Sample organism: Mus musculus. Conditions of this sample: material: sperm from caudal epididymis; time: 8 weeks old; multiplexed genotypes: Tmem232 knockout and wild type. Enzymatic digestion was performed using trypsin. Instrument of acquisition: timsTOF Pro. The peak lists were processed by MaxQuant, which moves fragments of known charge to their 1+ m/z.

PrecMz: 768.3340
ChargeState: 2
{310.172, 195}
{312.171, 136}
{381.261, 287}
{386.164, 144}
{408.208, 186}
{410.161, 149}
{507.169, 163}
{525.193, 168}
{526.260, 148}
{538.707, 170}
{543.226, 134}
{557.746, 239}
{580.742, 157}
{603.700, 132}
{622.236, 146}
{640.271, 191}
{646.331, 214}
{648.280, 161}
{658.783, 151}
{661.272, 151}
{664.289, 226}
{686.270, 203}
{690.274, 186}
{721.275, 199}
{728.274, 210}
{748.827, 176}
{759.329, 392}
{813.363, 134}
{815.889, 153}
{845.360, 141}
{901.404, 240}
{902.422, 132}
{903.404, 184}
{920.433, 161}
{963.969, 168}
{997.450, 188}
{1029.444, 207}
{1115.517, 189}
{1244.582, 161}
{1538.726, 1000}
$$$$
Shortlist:
1. GFSNTETLC[+57.0215]SEYK, probability 0.90
Modifications: carbamidomethylation on C9; Chemical formula: C65H98N16O25S; Precursor mass error: -4.9 ppm; Bonds covered: 4 of 12; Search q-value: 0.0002; Source protein: Ubiquitin carboxyl-terminal hydrolase 12 (Usp12, Q9D9M2); Protein's organism: Mus musculus
Fragment annotation: y2 at 310.17, y4 at 526.26, y5 at 686.27, y8 at 1029.44, prec-H2O++ at 759.33